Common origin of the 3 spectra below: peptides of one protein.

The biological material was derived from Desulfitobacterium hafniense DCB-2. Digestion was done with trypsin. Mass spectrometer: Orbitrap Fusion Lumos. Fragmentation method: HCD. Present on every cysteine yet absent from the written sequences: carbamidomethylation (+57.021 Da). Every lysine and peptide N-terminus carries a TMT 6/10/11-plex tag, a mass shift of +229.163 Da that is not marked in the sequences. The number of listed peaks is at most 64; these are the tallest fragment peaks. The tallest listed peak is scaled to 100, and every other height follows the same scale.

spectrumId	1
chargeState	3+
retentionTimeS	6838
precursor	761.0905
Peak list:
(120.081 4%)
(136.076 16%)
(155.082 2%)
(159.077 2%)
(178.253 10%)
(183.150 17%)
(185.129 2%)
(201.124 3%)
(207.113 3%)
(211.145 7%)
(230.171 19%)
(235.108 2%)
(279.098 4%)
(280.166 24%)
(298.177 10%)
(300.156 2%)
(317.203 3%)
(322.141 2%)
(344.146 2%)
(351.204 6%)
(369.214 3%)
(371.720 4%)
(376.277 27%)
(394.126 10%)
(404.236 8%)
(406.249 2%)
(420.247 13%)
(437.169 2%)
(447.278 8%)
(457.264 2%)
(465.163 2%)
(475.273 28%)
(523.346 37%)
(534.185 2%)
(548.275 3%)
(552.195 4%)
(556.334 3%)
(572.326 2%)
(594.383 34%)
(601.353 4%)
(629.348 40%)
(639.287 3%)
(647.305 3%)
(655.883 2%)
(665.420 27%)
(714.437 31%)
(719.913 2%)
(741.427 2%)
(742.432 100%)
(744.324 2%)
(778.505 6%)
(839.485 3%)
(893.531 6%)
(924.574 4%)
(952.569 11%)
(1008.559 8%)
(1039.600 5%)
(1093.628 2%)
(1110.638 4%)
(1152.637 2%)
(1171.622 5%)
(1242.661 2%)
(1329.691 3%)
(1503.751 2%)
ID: SSAPGLPISAYDDLAAFK
Match probability: 99%
Ion assignments: {"F immonium": 120.08, "Y immonium": 136.08, "internal PG": 155.08, "internal SA": 159.08, "internal LP-CO": 183.15, "internal LA": 185.13, "internal IS": 201.12, "internal AY-CO": 207.11, "internal LP": 211.15, "intact tag": 230.17, "internal AY": 235.11, "internal YD": 279.10, "internal PIS-H2O": 280.17, "internal PIS": 298.18, "internal DLA": 300.16, "b1": 317.20, "internal SAY": 322.14, "internal DDL": 344.15, "internal PISA": 369.21, "y1": 376.28, "internal YDD": 394.13, "b2": 404.24, "internal SAYD": 437.17, "a3": 447.28, "b3-H2O": 457.26, "internal AYDD": 465.16, "b3": 475.27, "y2": 523.35, "b4": 572.33, "y3": 594.38, "a5": 601.35, "b5": 629.35, "internal PISAYD": 647.31, "y4": 665.42, "a6": 714.44, "b6": 742.43, "y5": 778.51, "b7": 839.49, "y6": 893.53, "a8": 924.57, "b8": 952.57, "y7": 1008.56, "b9": 1039.60, "b10": 1110.64, "y8": 1171.62, "y9": 1242.66, "y10": 1329.69, "b13": 1503.75}

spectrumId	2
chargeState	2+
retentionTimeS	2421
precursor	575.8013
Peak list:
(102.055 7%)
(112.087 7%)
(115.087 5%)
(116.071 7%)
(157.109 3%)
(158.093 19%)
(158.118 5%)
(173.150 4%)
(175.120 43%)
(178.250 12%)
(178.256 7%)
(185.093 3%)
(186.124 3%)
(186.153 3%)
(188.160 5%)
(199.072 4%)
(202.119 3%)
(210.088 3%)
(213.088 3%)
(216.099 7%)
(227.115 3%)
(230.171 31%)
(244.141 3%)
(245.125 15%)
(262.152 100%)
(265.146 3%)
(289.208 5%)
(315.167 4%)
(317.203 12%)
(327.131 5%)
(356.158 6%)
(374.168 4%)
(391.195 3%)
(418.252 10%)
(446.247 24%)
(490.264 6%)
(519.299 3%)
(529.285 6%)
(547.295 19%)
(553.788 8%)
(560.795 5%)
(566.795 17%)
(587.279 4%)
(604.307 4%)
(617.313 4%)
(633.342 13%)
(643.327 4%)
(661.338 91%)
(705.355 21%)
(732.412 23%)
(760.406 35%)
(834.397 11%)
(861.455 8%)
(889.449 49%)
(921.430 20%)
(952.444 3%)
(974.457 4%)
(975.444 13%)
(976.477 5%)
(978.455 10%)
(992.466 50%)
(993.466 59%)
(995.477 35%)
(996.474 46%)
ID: SETNVESR
Match probability: 99%
Ion assignments: {"E immonium": 102.06, "R-NH3 immonium": 112.09, "y1-H2O": 157.11, "y1-NH3": 158.09, "y1": 175.12, "internal TN": 216.10, "intact tag": 230.17, "y2-H2O": 244.14, "y2-NH3": 245.13, "y2": 262.15, "a1": 289.21, "internal TNV": 315.17, "b1": 317.20, "y3-NH3": 374.17, "y3": 391.20, "a2": 418.25, "b2": 446.25, "y4": 490.26, "a3": 519.30, "b3-H2O": 529.29, "b3": 547.30, "precursor-H2O++": 566.80, "y5-NH3": 587.28, "y5": 604.31, "a4": 633.34, "b4-H2O": 643.33, "b4": 661.34, "y6": 705.36, "a5": 732.41, "b5": 760.41, "y7": 834.40, "a6": 861.46, "b6": 889.45, "b7": 976.48}

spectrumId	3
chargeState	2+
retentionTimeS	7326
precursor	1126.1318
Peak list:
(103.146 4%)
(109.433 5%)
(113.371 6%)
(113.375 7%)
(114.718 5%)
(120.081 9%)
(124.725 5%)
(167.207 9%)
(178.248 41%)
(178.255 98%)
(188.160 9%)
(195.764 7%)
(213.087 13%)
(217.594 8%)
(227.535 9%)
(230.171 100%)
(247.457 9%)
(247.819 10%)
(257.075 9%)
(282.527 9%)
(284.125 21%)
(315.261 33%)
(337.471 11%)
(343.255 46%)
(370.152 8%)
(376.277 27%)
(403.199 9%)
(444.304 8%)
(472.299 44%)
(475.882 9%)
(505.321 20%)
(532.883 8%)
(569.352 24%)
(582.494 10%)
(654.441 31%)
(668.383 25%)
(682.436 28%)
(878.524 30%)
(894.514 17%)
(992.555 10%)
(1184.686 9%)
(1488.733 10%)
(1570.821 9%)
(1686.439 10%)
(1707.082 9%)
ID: IEPIPDAFFNPLYEK
Match probability: 99%
Ion assignments: {"F immonium": 120.08, "intact tag": 230.17, "internal PDA": 284.13, "a1": 315.26, "b1": 343.26, "y1": 376.28, "a2": 444.30, "b2": 472.30, "y2": 505.32, "b3": 569.35, "a4": 654.44, "y3": 668.38, "b4": 682.44, "y5": 878.52, "b6": 894.51}

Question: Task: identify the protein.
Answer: ATPase (Dhaf_0055, B8FY19).

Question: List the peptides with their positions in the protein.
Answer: IEPIPDAFFNPLYEK (173-187), SSAPGLPISAYDDLAAFK (291-308), SETNVESR (388-395).

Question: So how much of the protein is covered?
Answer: The sequence coverage is 41 of 450 residues, equal to 9%.